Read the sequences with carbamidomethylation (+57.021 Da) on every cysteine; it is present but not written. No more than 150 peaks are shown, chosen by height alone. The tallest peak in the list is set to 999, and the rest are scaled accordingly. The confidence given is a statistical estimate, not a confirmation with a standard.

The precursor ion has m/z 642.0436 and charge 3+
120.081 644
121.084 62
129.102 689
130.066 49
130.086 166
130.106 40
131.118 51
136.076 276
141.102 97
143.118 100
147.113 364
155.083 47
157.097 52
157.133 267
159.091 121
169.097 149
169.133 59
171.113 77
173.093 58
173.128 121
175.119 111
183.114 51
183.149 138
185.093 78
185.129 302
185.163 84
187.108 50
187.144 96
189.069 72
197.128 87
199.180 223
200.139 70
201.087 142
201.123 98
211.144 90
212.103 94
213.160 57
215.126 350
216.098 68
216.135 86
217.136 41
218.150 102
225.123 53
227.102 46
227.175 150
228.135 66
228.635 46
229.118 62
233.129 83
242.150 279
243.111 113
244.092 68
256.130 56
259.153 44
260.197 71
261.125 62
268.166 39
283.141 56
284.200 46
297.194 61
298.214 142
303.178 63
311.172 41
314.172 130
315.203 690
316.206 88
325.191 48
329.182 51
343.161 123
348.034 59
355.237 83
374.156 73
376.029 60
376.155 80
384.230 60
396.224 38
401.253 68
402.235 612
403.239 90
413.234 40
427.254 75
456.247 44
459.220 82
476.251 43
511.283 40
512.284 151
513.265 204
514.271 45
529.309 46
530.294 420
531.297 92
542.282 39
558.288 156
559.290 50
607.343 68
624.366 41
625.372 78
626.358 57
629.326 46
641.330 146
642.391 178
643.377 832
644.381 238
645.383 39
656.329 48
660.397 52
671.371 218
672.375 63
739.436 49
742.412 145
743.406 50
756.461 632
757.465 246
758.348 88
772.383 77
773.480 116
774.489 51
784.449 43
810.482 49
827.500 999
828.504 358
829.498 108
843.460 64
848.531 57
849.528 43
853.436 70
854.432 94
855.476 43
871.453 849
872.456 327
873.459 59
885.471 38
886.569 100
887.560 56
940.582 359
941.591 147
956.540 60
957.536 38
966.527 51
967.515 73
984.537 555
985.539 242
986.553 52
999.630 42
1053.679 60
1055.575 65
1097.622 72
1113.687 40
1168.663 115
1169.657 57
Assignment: no reliable match
Precursor neutral mass: 1923.109 Da

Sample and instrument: Enzymatic digestion was performed using trypsin. MS/MS on Q Exactive HF, fragmentation by HCD.